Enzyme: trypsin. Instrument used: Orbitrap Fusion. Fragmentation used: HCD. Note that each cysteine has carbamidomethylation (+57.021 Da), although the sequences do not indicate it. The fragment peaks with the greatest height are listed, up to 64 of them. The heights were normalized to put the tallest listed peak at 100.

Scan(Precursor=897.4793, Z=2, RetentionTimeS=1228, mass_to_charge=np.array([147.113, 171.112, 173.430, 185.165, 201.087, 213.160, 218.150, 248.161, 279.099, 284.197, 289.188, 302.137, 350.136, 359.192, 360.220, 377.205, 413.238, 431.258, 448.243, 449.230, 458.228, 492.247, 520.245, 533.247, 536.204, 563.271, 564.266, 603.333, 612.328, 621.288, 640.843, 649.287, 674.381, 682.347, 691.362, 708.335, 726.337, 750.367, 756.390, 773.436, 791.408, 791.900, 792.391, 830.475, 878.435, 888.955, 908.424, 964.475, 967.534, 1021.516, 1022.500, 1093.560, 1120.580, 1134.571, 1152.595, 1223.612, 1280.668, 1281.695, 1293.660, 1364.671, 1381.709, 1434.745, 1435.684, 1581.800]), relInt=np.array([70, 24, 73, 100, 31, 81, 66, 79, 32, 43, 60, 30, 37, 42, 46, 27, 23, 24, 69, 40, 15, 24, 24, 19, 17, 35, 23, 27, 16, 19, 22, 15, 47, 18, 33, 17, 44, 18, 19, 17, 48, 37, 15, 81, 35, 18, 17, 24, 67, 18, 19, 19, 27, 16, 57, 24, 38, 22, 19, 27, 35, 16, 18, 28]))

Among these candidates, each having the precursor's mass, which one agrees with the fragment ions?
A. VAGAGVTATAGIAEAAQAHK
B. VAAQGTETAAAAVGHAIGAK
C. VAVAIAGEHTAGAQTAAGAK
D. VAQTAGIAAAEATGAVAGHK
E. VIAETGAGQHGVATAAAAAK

Option: E; peptide: VIAETGAGQHGVATAAAAAK.

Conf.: almost certain, 99%
Identified fragments:
mz,ion
185.165,a2
830.475,y10
213.160,b2
147.113,y1
967.534,y11
218.150,y2
289.188,y3
1152.595,y13
791.408,y18^2
674.381,y8
360.220,y4
284.197,b3
1280.668,y15
1381.709,y16
691.362,y16^2
201.087,internal AE
302.137,internal AET
1581.800,y18
603.333,y14-H2O^2
1120.580,b12
1364.671,y16-NH3
171.112,internal VA
964.475,b10
431.258,y5
413.238,b4
640.843,y15^2
888.955,precursor-NH3^2
1021.516,b11
682.347,b15^2
773.436,y9
1434.745,b16
612.328,y14^2